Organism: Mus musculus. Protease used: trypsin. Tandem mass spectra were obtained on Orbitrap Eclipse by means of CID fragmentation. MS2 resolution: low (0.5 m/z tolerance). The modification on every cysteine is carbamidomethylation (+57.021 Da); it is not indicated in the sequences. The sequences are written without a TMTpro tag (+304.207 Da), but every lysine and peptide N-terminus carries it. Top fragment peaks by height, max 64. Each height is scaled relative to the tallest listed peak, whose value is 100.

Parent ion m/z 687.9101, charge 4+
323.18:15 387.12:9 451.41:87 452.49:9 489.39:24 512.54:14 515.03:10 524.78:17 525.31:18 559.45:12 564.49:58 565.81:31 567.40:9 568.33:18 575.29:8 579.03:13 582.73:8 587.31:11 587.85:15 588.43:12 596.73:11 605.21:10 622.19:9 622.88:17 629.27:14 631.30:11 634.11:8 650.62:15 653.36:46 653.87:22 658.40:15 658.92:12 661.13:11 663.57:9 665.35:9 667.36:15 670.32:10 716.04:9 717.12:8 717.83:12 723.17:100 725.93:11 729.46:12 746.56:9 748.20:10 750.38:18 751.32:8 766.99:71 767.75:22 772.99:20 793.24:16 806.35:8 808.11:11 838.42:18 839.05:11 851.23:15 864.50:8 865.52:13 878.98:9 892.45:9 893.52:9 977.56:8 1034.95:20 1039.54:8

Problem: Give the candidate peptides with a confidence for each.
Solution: MISDLIASGIQPLQNLSVLK [confident, 99%]

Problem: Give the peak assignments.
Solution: 451.41: y1+ | 452.49: y1+ 13C | 564.49: y2+ | 653.36: b10++ | 663.57: y3+ | 750.38: y4+ | 851.23: y13++ | 864.50: b5+